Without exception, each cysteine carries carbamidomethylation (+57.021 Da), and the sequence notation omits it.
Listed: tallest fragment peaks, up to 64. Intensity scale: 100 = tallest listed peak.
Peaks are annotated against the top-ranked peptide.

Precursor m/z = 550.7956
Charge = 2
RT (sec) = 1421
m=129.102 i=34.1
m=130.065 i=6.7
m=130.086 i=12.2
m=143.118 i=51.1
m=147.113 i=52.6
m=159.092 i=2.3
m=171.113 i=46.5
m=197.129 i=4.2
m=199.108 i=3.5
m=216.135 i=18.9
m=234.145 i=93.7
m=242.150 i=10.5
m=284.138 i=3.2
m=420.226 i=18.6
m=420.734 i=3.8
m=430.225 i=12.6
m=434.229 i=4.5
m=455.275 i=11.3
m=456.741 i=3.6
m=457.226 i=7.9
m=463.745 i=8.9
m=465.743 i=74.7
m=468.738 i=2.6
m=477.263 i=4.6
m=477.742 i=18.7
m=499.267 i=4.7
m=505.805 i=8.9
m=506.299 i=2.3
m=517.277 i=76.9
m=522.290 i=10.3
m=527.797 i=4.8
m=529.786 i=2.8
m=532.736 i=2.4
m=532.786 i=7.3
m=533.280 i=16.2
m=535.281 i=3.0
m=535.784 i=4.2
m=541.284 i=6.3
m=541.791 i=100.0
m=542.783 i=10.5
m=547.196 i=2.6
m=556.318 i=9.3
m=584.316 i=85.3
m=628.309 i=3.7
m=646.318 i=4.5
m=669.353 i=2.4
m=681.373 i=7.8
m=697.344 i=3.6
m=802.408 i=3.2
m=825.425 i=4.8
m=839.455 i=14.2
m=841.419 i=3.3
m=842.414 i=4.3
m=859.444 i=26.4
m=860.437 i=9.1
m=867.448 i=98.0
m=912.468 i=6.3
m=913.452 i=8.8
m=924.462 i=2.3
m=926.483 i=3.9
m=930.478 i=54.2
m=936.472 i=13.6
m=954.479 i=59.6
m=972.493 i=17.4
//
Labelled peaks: 129.102 [y_1-H2O], 130.086 [y_1-NH3], 143.118 [a_2], 147.113 [y_1], 159.092 [W immonium], 171.113 [b_2], 216.135 [y_2-H2O], 234.145 [y_2], 242.150 [b_3], 284.138 [internal PW], 420.226 [y_3], 430.225 [y_7++], 434.229 [b_8++], 455.275 [b_5], 456.741 [y_8-H2O++], 457.226 [y_8-NH3++], 465.743 [y_8++], 468.738 [b_9-H2O++], 477.742 [b_9++], 499.267 [y_4-H2O], 517.277 [y_4], 522.290 [y_9++], 541.791 [precursor-H2O++], 556.318 [a_6], 584.316 [b_6], 628.309 [y_5-H2O], 646.318 [y_5], 681.373 [b_7], 839.455 [a_8], 842.414 [y_7-NH3], 859.444 [y_7], 867.448 [b_8], 912.468 [y_8-H2O], 913.452 [y_8-NH3], 926.483 [a_9], 930.478 [y_8], 936.472 [b_9-H2O], 954.479 [b_9]
Proposed sequence: GLAGREPWSK (99%)
Formula: C49H77N15O14; Mass error: -0.7 ppm; Backbone bonds with an ion: 8 of 9; Neutral mass: 1099.577 Da

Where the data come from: The sample: run type: standard. The data were collected using HCD fragmentation. Origin: chemical peptide synthesis.